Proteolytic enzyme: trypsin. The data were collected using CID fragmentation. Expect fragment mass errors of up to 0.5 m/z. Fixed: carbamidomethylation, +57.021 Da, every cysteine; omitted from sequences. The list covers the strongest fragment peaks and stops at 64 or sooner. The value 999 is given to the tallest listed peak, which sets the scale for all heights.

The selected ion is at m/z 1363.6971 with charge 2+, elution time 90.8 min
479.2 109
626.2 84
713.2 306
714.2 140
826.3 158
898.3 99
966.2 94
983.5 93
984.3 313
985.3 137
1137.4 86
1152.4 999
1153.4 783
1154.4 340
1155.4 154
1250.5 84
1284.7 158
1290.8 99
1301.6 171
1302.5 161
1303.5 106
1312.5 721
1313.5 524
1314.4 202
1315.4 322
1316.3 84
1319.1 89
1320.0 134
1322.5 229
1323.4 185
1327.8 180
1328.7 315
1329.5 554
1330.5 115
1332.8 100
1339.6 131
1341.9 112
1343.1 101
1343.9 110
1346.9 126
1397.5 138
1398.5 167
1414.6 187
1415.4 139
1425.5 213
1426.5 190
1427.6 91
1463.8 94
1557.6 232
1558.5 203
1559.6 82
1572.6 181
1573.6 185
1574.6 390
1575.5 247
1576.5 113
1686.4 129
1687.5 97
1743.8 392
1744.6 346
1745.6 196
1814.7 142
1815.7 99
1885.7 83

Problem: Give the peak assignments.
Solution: 479.2 is y4+; 626.2 is y5+; 713.2 is y6+; 714.2 is y6+ 13C; 826.3 is y7+; 983.5 is b9+; 984.3 is y9+; 985.3 is y9+ 13C; 1137.4 is b11-NH3+; 1152.4 is y11+; 1153.4 is y11+ 13C; 1250.5 is y23++; 1301.6 is b12+; 1302.5 is b12+ 13C; 1312.5 is y12+; 1313.5 is y12+ 13C; 1397.5 is b13-NH3+; 1414.6 is b13+; 1415.4 is b13+ 13C; 1425.5 is y13+; 1426.5 is y13+ 13C; 1557.6 is b14-NH3+; 1558.5 is b14-NH3+ 13C; 1572.6 is y14+; 1573.6 is y14+ 13C; 1574.6 is b14+; 1575.5 is b14+ 13C; 1743.8 is y16+; 1744.6 is y16+ 13C; 1814.7 is y17+; 1815.7 is y17+ 13C; 1885.7 is y18+

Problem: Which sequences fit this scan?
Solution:
- INILINCAAGNFLCPASALSFNAFK, 99%

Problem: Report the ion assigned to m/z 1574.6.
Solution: Assignment for m/z 1574.6: b14+, i.e. the first 14 residues (INILINCAAGNFLC), charge 1+.